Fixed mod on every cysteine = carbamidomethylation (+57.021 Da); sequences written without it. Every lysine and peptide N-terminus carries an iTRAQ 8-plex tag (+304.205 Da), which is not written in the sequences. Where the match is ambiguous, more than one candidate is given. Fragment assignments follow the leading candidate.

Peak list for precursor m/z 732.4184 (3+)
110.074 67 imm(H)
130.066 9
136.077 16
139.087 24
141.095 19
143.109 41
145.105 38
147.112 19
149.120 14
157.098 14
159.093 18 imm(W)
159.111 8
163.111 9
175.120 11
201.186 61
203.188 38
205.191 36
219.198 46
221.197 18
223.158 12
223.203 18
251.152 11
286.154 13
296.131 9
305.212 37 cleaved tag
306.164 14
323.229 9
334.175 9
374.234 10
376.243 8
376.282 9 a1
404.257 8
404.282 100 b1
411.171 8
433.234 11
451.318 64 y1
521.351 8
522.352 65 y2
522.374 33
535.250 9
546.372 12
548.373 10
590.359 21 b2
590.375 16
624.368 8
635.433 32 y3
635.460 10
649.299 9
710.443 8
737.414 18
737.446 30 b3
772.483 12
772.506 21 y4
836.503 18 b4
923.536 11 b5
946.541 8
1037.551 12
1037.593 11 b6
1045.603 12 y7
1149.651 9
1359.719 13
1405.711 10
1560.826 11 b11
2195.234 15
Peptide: VWFVSNIDGTHIAK, 0.99
Elemental formula: C88[13C]14H159N25[15N]2O26
Share of listed intensity explained: 40%
Bonds covered: 11 of 13
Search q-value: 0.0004
Species: Felis catus
Neutral mass: 2194.233 Da

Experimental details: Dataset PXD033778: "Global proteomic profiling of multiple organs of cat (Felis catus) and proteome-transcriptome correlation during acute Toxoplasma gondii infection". Sample from Felis catus. Sample details: time: 7 days post-infection. Protein digestion was performed with trypsin. The data come from TripleTOF 5600.